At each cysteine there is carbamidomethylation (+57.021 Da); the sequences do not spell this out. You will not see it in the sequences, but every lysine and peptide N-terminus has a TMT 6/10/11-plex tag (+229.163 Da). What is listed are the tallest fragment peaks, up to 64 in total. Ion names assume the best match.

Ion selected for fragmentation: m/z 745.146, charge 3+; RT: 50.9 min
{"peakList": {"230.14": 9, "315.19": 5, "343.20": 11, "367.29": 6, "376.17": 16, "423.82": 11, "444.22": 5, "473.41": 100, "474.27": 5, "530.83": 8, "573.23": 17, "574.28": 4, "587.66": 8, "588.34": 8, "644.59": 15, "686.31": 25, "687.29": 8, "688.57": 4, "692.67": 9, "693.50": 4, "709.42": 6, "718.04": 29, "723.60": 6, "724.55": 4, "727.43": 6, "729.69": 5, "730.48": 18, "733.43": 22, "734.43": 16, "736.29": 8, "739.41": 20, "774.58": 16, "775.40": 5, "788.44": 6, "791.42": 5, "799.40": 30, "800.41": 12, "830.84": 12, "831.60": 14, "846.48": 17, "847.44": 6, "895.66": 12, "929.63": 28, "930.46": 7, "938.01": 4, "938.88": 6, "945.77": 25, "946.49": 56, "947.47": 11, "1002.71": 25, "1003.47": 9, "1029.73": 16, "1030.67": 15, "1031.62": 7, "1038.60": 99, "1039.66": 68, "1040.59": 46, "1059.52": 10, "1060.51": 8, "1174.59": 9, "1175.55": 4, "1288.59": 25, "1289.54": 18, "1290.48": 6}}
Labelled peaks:
376.17,y(1)
733.43,y(2)
367.29,y(2)++
846.48,y(3)
1174.59,y(6)
718.04,y(8)++
774.58,y(9)++
830.84,y(10)++
895.66,y(11)++
343.20,b(1)
444.22,b(2)
573.23,b(3)
686.31,b(4)
799.40,b(5)
946.49,b(6)
1059.52,b(7)
1288.59,b(9)
929.63,b(12)++
315.19,a(1)
473.41,y(4)++ or b(6)++
530.83,y(5)++ or b(7)++
644.59,y(7)++ or b(9)++
945.77,y(4) or y(12)++
739.41,precursor-H2O+++
574.28,b(3) isotope
687.29,b(4) isotope
800.41,b(5) isotope
847.44,y(3) isotope
947.47,b(6) isotope
1060.51,b(7) isotope
1175.55,y(6) isotope
1289.54,b(9) isotope
Sequence: LTEIIFLNDVIKK
Chance of being right: 99%
Matched intensity: 56%
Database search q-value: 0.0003
Species: Homo sapiens
Precursor neutral mass: 2232.416 Da
Order not fixed by the main ion series: N8-D9

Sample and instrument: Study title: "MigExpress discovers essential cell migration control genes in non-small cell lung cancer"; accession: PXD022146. The analysed material came from Homo sapiens. The sample: material: cultured cells (cell lysate); medium: RPMI with 10% FBS. Digestion was done with trypsin. Spectra were acquired by CID fragmentation; the instrument was Orbitrap Fusion Lumos. Fragment masses are of low resolution, good to about 0.5 m/z.